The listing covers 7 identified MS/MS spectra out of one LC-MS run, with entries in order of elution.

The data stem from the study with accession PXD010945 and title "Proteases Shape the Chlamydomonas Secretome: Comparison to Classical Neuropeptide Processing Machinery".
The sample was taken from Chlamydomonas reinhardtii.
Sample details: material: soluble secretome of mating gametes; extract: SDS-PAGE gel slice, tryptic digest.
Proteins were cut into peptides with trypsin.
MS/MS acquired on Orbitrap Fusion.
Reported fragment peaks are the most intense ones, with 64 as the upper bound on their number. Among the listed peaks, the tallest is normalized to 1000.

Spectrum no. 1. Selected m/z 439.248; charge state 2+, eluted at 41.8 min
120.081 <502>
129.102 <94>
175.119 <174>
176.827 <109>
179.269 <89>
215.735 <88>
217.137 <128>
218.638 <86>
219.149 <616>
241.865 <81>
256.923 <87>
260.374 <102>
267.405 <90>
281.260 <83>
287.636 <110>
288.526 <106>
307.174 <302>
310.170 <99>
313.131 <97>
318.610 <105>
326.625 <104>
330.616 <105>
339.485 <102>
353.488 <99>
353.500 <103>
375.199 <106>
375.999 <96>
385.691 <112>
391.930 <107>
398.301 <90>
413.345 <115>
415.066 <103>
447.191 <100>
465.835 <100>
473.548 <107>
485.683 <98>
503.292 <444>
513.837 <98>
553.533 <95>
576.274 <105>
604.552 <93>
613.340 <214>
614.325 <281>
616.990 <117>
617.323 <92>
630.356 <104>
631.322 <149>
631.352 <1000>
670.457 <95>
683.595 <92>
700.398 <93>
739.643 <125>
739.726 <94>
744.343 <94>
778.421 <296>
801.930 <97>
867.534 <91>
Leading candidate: VFQSLQR
Estimated probability: 0.90
Ions assigned: y1 = 175.119; y4 = 503.292; y5 = 631.352; y6 = 778.421; b3 = 375.199; y5-H2O = 613.340; y5-NH3 = 614.325; y5-H2O++ = 307.174; a2 = 219.149; immonium F = 120.081

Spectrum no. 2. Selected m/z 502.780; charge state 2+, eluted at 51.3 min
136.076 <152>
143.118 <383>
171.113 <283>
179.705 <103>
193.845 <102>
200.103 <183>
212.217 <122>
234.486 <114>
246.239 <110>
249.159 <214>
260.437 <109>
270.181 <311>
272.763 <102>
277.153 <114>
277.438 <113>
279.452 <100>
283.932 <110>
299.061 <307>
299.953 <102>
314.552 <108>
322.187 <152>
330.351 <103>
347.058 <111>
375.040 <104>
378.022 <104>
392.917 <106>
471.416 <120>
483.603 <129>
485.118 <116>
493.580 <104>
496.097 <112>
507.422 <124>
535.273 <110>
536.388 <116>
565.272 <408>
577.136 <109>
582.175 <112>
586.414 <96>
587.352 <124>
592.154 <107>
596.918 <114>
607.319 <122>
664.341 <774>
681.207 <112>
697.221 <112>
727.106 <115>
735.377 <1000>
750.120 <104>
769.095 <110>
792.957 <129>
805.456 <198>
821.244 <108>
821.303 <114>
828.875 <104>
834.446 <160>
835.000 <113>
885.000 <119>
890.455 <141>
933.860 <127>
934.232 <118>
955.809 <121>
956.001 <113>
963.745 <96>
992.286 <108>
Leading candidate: GLVAGATYPR
Estimated probability: 0.90
Ions assigned: y5 = 607.319; y6 = 664.341; y7 = 735.377; y8 = 834.446; b2 = 171.113; b3 = 270.181; a2 = 143.118; AGA internal = 200.103; immonium Y = 136.076

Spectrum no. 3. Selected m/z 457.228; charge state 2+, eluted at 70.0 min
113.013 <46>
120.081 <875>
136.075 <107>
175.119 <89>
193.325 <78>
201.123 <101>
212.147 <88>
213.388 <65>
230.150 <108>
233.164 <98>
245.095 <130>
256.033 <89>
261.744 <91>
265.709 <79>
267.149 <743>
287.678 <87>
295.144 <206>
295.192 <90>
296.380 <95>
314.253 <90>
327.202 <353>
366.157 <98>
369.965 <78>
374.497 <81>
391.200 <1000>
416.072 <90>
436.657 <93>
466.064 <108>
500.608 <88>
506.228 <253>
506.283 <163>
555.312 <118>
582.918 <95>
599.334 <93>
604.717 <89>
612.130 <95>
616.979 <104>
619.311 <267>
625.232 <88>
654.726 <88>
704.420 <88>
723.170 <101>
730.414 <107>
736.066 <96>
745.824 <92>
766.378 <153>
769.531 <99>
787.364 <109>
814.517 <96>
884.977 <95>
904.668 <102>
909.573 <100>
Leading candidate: FFIDPM[+15.9949]K
Estimated probability: 0.98
Ions assigned: y3 = 391.200; y4 = 506.228; y5 = 619.311; y6 = 766.378; b2 = 295.144; y2-CH4SO = 230.150; y3-CH4SO = 327.202; y5-CH4SO = 555.312; a2 = 267.149; PM[+15.9949] internal = 245.095; immonium F = 120.081

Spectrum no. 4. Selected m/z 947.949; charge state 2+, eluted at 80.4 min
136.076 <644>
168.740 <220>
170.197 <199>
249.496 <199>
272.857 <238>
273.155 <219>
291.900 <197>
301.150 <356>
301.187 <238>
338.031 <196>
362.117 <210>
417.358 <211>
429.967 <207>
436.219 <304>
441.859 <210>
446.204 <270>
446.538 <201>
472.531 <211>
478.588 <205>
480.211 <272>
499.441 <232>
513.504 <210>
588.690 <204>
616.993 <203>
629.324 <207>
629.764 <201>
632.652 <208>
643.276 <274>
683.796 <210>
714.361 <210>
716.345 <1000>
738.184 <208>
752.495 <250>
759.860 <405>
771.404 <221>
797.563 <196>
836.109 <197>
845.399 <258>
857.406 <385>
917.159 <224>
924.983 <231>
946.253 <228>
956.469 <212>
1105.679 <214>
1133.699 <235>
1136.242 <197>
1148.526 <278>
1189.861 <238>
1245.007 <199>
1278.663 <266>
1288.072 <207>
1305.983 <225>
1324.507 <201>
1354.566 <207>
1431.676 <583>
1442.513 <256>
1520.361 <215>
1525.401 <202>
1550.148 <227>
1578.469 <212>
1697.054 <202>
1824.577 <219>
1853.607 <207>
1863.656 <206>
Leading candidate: GGVYSPSVQYTLYDM[+15.9949]AK
Estimated probability: 0.90
Ions assigned: y4 = 480.211; y5 = 643.276; y7 = 857.406; y9 = 1148.526; y12 = 1431.676; y12++ = 716.345; y13++ = 759.860; y3-CH4SO = 301.187; y8-CH4SO = 956.469; b5-H2O = 446.204; immonium Y = 136.076

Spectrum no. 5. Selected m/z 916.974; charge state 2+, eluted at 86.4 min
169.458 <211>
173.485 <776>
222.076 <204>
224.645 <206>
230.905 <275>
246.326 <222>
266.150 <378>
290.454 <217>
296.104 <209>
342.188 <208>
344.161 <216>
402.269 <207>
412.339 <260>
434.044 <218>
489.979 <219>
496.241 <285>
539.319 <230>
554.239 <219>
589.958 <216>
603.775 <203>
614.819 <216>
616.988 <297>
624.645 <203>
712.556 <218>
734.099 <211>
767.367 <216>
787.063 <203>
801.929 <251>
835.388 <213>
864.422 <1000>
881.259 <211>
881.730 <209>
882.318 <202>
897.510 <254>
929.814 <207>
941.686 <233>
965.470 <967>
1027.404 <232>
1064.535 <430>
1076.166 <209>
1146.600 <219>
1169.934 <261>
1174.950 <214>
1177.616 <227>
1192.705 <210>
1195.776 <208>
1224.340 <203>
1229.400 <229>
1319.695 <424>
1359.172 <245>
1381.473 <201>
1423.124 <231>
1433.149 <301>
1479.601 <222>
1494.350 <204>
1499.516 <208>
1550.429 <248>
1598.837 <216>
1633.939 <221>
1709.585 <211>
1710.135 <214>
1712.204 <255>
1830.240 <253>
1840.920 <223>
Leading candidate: ETPSVAALVTPGSSGGFQK
Estimated probability: 0.90
Ions assigned: y8 = 767.367; y9 = 864.422; y10 = 965.470; y11 = 1064.535; y12 = 1177.616; y14 = 1319.695; y17++ = 801.929; b5-H2O = 496.241; PSVAAL internal = 539.319

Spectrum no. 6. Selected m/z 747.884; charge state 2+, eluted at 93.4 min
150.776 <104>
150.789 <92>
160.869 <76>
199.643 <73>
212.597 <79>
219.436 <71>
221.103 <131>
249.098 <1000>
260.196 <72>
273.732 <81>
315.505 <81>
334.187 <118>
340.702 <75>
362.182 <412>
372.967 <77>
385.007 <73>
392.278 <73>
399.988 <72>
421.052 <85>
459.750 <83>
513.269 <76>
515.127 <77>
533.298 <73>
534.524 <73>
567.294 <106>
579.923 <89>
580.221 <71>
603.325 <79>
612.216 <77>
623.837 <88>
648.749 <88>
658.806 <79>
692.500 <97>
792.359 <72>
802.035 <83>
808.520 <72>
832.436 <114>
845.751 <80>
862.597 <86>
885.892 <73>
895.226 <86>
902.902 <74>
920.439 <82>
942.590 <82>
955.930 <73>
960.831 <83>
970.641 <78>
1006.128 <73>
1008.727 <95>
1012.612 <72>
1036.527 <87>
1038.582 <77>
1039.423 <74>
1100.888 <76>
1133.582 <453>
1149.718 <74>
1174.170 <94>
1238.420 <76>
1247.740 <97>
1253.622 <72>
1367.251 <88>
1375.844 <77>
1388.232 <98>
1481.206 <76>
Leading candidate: [-17.0265]-QHLPGFVESADALK
Estimated probability: 0.90
Ions assigned: y2 = 260.196; y8 = 832.436; y10 = 1036.527; y11 = 1133.582; y11++ = 567.294; y12++ = 623.837; b2 = 249.098; b3 = 362.182; a2 = 221.103; a3 = 334.187

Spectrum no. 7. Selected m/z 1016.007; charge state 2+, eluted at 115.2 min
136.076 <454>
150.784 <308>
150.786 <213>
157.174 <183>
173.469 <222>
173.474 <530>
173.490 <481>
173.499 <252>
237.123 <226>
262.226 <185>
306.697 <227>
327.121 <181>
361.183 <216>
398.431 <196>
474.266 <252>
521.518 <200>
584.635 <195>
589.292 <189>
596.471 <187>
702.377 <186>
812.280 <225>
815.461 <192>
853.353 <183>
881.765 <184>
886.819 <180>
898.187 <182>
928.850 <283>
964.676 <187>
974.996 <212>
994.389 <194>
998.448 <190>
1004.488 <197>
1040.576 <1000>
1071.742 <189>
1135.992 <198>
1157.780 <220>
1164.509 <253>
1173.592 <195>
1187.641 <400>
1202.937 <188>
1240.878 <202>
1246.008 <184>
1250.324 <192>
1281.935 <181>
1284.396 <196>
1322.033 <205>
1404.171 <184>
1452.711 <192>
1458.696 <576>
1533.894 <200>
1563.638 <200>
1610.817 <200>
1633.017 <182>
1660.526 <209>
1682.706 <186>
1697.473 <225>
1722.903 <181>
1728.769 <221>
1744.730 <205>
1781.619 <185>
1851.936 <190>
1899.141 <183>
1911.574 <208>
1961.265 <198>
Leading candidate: LTYTSDYFPQLLDLGER
Estimated probability: 0.90
Ions assigned: y3 = 361.183; y4 = 474.266; y5 = 589.292; y6 = 702.377; y7 = 815.461; y9 = 1040.576; y10 = 1187.641; immonium Y = 136.076